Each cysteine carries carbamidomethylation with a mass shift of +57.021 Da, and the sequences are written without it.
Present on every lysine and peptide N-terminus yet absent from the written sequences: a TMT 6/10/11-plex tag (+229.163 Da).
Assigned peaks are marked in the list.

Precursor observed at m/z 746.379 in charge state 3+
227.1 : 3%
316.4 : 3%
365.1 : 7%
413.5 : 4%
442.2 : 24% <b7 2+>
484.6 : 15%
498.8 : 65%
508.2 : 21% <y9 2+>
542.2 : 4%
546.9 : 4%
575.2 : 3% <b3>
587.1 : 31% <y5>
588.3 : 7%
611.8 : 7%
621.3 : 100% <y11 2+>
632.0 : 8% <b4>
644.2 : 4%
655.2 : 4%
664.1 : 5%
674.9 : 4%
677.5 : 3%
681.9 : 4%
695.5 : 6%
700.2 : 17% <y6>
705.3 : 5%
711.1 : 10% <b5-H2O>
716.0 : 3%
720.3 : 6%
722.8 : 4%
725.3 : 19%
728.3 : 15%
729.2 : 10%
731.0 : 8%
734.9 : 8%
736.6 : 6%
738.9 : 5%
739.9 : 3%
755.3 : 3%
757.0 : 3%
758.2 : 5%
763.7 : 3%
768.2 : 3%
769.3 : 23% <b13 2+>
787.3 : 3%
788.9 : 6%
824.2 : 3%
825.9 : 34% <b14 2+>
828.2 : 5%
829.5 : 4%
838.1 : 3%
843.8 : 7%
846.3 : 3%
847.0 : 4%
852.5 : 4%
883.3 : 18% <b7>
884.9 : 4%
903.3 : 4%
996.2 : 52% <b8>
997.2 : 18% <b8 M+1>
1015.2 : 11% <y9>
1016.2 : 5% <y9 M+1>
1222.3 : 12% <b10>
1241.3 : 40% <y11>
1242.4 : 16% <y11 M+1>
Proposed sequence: ANCGPPGLPEPAFLPDAER (99%)
Calculated monoisotopic mass: 2236.1149 Da | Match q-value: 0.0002 | Protein match: Centrosomal protein of 170 kDa protein B (Cep170b, Q80U49) | Position in protein: 1553-1571 | Species: Mus musculus

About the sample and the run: Source organism: Mus musculus. Proteolysis: trypsin. Frag. method: CID. Fragment masses are of low resolution, good to about 0.5 m/z.